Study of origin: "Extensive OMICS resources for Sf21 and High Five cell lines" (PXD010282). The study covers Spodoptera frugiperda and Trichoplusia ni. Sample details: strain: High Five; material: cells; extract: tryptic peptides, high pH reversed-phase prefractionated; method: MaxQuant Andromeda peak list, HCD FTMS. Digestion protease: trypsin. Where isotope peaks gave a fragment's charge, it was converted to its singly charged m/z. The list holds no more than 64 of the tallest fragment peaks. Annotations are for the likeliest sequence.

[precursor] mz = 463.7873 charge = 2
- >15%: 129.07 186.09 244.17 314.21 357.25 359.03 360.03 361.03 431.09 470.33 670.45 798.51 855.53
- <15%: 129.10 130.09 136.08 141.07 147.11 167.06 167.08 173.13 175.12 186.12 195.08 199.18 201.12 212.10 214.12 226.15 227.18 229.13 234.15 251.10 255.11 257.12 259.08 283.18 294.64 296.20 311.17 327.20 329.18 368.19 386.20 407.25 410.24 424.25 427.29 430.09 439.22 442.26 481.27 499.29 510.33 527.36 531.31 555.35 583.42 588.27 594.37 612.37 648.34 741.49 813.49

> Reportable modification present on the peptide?
No, there is none to report.

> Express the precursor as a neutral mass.
By the relation M = (m/z − 1.00728) × 2, M is 925.560 Da.

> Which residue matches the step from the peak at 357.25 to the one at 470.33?
With a residue mass of 113.08, leucine or isoleucine (L/I) matches the gap of 113.08.

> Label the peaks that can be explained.
147.11: y1 +K; 244.17: y2 +P; 357.25: y3 +L; 470.33: y4 +L; 583.42: y5 +L; 670.45: y6 +S; 741.49: y7 +A; 798.51: y8 +G; 855.53: y9 +G; 129.07: b2 +AG; 186.09: b3 +G; 257.12: b4 +A; 129.10: y1-H2O; 130.09: y1-NH3; 226.15: y2-H2O; 229.13: a4; 173.13: SL-CO internal; 199.18: LL-CO internal; 201.12: SL internal; 227.18: LL internal; 296.20: SLL-H2O internal; 314.21: SLL internal; 329.18: GASL internal; 427.29: SLLL internal

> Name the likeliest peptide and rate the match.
{"AGGASLLLPK": "secure, 99%"}

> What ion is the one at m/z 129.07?
The annotation at m/z 129.07 is b2, which stands for the first 2 residues (AG), charge 1+.

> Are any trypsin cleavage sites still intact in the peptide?
Zero.

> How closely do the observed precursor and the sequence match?
The m/z should be 463.7871 in theory, so the error is +0.4 ppm.